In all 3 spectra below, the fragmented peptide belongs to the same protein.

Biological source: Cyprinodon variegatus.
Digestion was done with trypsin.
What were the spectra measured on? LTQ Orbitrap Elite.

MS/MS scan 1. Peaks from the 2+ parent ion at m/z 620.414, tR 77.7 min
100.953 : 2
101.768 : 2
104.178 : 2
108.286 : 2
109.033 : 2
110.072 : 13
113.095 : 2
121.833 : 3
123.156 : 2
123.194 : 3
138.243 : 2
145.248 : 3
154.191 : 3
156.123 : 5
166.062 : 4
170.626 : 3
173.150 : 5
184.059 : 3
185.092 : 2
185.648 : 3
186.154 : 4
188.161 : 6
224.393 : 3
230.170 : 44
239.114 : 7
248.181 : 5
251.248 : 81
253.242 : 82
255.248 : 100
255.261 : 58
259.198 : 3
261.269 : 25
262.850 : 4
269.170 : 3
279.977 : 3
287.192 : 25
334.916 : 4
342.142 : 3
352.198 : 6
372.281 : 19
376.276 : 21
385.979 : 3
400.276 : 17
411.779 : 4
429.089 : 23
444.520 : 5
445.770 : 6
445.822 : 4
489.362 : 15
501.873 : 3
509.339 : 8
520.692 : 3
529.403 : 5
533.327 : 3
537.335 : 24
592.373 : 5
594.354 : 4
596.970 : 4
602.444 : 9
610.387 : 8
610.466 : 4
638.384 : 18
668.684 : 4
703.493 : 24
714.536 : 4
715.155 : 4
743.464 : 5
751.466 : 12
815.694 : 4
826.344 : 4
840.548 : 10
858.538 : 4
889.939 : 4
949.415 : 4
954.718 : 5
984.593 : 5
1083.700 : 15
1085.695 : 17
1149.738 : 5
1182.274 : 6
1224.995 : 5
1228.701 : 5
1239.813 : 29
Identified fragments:
376.276 → y1 +K[+229.1629]
489.362 → y2 +L
602.444 → y3 +I
703.493 → y4 +T
840.548 → y5 +H
287.192 → b1 +[+229.1629]-G
400.276 → b2 +I
537.335 → b3 +H
638.384 → b4 +T
751.466 → b5 +I
259.198 → a1
372.281 → a2
509.339 → a3
610.387 → a4
1239.813 → precursor
352.198 → IHT internal
110.072 → immonium H
230.170 → intact tag
Best hit: [+229.1629]-GIHTILK[+229.1629]
Assignment confidence: 0.99

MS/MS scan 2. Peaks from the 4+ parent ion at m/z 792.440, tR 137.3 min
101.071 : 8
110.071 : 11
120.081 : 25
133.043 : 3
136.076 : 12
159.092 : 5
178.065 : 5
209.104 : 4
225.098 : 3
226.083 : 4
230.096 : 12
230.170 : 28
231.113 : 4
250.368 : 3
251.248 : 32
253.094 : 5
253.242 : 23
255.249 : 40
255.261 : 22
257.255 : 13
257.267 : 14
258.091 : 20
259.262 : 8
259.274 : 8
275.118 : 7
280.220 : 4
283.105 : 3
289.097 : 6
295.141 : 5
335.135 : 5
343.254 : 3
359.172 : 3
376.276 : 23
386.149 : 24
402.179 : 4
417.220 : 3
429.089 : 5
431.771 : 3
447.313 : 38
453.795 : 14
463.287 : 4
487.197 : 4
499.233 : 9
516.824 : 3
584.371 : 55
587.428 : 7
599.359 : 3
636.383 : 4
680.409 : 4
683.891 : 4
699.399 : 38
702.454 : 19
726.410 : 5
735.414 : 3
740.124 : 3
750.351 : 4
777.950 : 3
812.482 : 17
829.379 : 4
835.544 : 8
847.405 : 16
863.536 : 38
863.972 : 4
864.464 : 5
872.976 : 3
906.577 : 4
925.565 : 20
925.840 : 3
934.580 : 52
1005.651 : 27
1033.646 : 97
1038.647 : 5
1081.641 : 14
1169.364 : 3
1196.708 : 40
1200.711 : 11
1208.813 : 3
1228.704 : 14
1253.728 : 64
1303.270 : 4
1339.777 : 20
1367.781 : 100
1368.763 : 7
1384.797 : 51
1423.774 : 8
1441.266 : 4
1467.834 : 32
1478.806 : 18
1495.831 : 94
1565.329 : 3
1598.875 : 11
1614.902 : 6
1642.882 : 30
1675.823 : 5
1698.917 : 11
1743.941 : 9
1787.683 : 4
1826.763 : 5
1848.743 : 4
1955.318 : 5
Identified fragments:
376.276 → y1 +K[+229.1629]
447.313 → y2 +A
584.371 → y3 +H
699.399 → y4 +D
812.482 → y5 +L
925.565 → y6 +L
463.287 → y6++
1038.647 → y7 +L
587.428 → b1 +[+229.1629]-K[+229.1629]
863.536 → b3 +FE
934.580 → b4 +A
1033.646 → b5 +V
1196.708 → b6 +Y
1253.728 → b7 +G
1367.781 → b8 +N
1495.831 → b9 +Q
1743.941 → b11 +FT
1478.806 → b9-NH3
835.544 → a3
906.577 → a4
1005.651 → a5
1339.777 → a8
1467.834 → a9
209.104 → HA internal
225.098 → DH-CO internal
230.096 → PC[+57.0215]-CO internal
253.094 → DH internal
258.091 → PC[+57.0215] internal
289.097 → C[+57.0215]Q internal
335.135 → YGN internal
386.149 → PC[+57.0215]Q internal
402.179 → C[+57.0215]QL internal
487.197 → TPC[+57.0215]Q internal
499.233 → PC[+57.0215]QL internal
101.071 → immonium Q
110.071 → immonium H
120.081 → immonium F
133.043 → immonium C(cam)
136.076 → immonium Y
230.170 → intact tag
Best hit: [+229.1629]-K[+229.1629]FEAVYGNQFTPC[+57.0215]QLLLDHAK[+229.1629]
Assignment confidence: 0.99

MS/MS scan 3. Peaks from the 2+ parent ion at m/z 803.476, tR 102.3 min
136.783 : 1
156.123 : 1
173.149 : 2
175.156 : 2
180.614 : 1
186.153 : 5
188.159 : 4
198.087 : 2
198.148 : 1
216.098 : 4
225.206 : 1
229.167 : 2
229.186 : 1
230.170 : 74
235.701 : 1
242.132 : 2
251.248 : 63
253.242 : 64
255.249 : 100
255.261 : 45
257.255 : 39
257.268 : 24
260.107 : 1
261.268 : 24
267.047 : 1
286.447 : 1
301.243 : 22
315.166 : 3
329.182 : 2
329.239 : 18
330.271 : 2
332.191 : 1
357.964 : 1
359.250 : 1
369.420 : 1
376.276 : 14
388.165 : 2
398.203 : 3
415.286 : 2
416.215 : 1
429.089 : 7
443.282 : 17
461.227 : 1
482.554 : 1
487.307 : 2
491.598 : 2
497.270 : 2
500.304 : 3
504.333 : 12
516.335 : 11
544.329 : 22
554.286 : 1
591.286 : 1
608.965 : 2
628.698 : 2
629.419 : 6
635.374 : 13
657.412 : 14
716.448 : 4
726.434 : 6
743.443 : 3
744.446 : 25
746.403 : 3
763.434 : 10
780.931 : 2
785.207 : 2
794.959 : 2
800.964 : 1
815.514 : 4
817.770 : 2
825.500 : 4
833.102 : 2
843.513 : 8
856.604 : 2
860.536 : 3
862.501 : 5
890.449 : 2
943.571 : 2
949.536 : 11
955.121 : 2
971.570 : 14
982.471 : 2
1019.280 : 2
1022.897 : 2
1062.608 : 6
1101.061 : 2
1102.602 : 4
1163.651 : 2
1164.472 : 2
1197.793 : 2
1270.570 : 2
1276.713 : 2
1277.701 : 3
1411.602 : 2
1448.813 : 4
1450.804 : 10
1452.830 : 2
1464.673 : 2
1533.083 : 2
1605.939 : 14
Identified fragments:
376.276 → y1 +K[+229.1629]
504.333 → y2 +Q
635.374 → y3 +M
763.434 → y4 +Q
862.501 → y5 +V
949.536 → y6 +S
1062.608 → y7 +L
1277.701 → y9 +NT
329.239 → b1 +[+229.1629]-V
443.282 → b2 +N
544.329 → b3 +T
657.412 → b4 +L
744.446 → b5 +S
843.513 → b6 +V
971.570 → b7 +Q
1102.602 → b8 +M
359.250 → y1-NH3
487.307 → y2-NH3
746.403 → y4-NH3
726.434 → b5-H2O
825.500 → b6-H2O
301.243 → a1
415.286 → a2
516.335 → a3
629.419 → a4
716.448 → a5
815.514 → a6
943.571 → a7
794.959 → precursor-NH3++
1605.939 → precursor
315.166 → SVQ internal
329.182 → NTL internal
388.165 → QMQ internal
416.215 → NTLS internal
230.170 → intact tag
Best hit: [+229.1629]-VNTLSVQMQK[+229.1629]
Assignment confidence: 0.99

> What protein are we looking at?
enoyl-CoA hydratase (A0A3Q2EJ81).

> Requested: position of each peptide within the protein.
VNTLSVQMQK (47-56), GIHTILK (370-376), KFEAVYGNQFTPCQLLLDHAK (615-635).

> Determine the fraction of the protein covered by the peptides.
Sequence coverage: 38/643 residues, 6%.